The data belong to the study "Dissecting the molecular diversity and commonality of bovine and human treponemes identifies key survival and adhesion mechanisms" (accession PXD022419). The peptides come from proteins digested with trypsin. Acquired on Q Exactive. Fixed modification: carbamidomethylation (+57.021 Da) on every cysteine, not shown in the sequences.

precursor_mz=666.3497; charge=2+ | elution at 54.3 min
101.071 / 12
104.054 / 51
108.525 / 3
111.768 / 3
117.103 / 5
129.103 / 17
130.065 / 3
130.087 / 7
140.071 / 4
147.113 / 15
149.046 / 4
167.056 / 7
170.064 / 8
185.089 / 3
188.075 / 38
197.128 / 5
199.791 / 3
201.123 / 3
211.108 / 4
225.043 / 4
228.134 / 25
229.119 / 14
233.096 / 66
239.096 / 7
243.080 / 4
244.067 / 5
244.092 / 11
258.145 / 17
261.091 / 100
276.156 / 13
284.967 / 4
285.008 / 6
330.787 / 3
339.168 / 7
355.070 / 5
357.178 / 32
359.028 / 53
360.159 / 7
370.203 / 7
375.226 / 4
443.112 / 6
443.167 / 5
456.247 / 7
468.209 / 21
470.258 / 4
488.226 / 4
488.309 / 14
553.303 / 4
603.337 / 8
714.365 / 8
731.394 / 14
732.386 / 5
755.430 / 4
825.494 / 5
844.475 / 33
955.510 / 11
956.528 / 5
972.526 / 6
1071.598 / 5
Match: MEVQLQDLVEK
Conf.: very high
Molecular formula: C57H98N14O20S
Monoisotopic mass: 1330.6803 Da
Matched intensity: 68%
Bonds covered: 9 of 10
Protein match: V-type proton ATPase subunit E (HMPREF9195_00221, A0AA87NSX1)
Location: 1-11
Neutral mass: 1330.685 Da
Residues whose order the peaks leave open: M1-E2
Peak annotations: 101.071 = imm(Q); 104.054 = imm(M); 129.103 = y1-H2O; 130.087 = y1-NH3; 147.113 = y1; 201.123 = internal EV-CO; 211.108 = internal EV-H2O; 228.134 = internal VQ; 229.119 = internal EV; 233.096 = a2; 243.080 = b2-H2O; 244.092 = internal QD; 258.145 = y2-H2O; 261.091 = b2; 276.156 = y2; 339.168 = internal EVQ-H2O; 357.178 = internal EVQ; 360.159 = b3; 375.226 = y3; 456.247 = internal QDLV; 488.226 = b4; 488.309 = y4; 603.337 = y5; 714.365 = y6-NH3; 731.394 = y6; 844.475 = y7; 955.510 = y8-NH3; 972.526 = y8; 1071.598 = y9